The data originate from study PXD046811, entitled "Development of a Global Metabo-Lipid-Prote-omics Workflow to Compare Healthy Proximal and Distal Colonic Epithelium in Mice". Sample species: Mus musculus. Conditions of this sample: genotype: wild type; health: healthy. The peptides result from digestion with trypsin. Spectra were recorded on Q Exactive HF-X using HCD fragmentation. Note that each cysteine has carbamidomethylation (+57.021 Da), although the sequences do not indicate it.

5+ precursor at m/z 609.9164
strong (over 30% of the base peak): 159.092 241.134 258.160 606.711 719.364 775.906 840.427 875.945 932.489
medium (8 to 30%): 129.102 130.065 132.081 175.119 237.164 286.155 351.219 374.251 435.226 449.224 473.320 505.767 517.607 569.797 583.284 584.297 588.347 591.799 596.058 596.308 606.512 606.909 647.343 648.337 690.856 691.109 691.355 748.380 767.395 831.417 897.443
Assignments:
ion	m/z
imm(W)	159.092
y(1)	175.119
y(4)²⁺	237.164
a(2)	258.160
b(2)	286.155
y(6)²⁺	351.219
y(3)	374.251
y(4)	473.320
y(14)³⁺	517.607
y(10)²⁺	569.797
b(10)-NH3²⁺	583.284
y(16)³⁺	584.297
y(5)	588.347
b(10)²⁺	591.799
prec-NH3⁵⁺	606.512
prec-NH3⁵⁺+i	606.711
prec-NH3⁵⁺+2i	606.909
b(6)-H2O	647.343
b(11)²⁺	648.337
y(12)²⁺	690.856
y(12)²⁺+i	691.355
y(13)²⁺	719.364
b(13)²⁺	748.380
y(14)-NH3²⁺	767.395
y(14)²⁺	775.906
y(15)-H2O²⁺	831.417
y(15)²⁺	840.427
y(16)²⁺	875.945
y(17)²⁺	932.489
First choice: WVGGKHPCFIIAEIGQNHQGDIDVAKR, confident
PTMs: only the fixed ones
Molecular formula: C135H209N41O38S
Mass error: +1.7 ppm
Bond coverage: 13 of 26
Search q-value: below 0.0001
Protein: N-acetylneuraminate-9-phosphate synthase (Nans, Q99J77)
Organism: Mus musculus
Observed mass: 3044.546 Da